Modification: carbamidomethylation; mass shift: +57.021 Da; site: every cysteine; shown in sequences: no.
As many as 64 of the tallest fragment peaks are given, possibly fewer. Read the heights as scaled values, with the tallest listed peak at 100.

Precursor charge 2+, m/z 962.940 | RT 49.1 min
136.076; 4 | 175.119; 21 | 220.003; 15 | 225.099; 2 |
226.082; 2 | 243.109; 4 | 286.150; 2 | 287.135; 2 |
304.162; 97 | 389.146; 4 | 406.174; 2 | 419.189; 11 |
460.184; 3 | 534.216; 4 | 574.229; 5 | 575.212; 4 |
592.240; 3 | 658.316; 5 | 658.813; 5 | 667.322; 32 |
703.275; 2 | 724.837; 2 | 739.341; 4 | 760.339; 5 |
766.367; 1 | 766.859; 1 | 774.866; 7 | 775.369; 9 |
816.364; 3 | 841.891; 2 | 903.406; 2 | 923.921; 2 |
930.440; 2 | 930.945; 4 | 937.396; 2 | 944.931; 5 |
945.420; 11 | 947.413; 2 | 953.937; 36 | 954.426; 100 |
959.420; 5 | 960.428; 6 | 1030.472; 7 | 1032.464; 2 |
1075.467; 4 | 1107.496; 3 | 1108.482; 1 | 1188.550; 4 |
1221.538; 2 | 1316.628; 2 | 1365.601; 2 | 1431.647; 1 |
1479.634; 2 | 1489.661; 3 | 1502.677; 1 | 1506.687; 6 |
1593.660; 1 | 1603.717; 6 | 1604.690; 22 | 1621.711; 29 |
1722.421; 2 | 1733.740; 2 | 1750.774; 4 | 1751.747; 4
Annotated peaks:
mz,ion
175.119,y1
304.162,y2
419.189,y3
534.216,y4
667.322,y11++
724.837,y12++
841.891,y14++
243.109,b2
406.174,b3
592.240,b5
1506.687,b13
1621.711,b14
286.150,y2-H2O
287.135,y2-NH3
1075.467,y9-NH3
1188.550,y10-NH3
658.316,y11-H2O++
658.813,y11-NH3++
1431.647,y12-NH3
1502.677,y13-NH3
225.099,b2-H2O
226.082,b2-NH3
389.146,b3-NH3
460.184,b4-NH3
574.229,b5-H2O
575.212,b5-NH3
703.275,b6-NH3
1489.661,b13-NH3
1603.717,b14-H2O
1604.690,b14-NH3
1733.740,b15-NH3
953.937,precursor-H2O++
954.426,precursor-NH3++
136.076,immonium Y
Match: QNYADQLESVSRDDER
Confidence: 0.99
Monoisotopic mass: 1923.8559 Da; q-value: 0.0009; Source protein: Fat-body protein 1 (Fbp1, Q04691); Precursor neutral mass: 1923.865 Da; Stretches of unproven order: Q1-N2, Q6-R12

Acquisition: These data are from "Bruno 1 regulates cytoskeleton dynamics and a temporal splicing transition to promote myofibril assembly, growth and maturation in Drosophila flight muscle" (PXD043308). Sample origin: Drosophila melanogaster. Sample details: material: flight muscle. The digest was prepared with trypsin. Acquired on Q Exactive HF with HCD.